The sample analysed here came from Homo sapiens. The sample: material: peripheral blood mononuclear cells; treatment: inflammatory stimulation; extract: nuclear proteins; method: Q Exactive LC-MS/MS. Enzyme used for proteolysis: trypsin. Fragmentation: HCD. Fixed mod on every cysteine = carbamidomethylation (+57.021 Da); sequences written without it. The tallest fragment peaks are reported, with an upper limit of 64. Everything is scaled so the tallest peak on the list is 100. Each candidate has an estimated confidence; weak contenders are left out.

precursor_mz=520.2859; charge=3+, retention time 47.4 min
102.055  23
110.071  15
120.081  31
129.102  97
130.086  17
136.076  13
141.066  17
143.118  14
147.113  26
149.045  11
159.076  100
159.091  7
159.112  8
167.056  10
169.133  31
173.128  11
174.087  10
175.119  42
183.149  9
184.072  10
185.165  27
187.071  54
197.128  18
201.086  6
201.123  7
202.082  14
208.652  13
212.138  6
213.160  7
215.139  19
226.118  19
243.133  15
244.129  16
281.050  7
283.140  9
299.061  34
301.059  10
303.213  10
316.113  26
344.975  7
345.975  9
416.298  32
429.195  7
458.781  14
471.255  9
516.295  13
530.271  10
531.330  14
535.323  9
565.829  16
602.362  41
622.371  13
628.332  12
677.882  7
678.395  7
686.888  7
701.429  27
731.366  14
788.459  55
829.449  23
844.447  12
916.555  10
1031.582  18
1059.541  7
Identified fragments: y1 (175.119), y2 (303.213), y3 (416.298), y3 2+ (208.652), y5 (602.362), y6 (701.429), y7 (788.459), y8 (916.555), y8 2+ (458.781), y9 (1031.582), y9 2+ (516.295), y10 2+ (565.829), y11 2+ (622.371), y12 2+ (686.888), b2 (187.071), b3 (316.113), b4 (429.195), y12-H2O 2+ (677.882), a2 (159.076), internal LV-CO (185.165), internal AE (201.086), internal LV (213.160), internal EL-CO (215.139), internal EL (243.133), internal DK (244.129), immonium E (102.055)
Likeliest peptide: DAELVDKSVADLKR
Confidence: high, 99%
Mods: none
Chemical formula: C66H115N19O24
Mass error: -0.2 ppm
Protein match: Chromodomain-helicase-DNA-binding protein 2 (CHD2, O14647)
Protein positions: 1159-1172
Taxon: Homo sapiens
Precursor neutral mass: 1557.836 Da
Order not shown by the fragments: D1-A2, A10-D11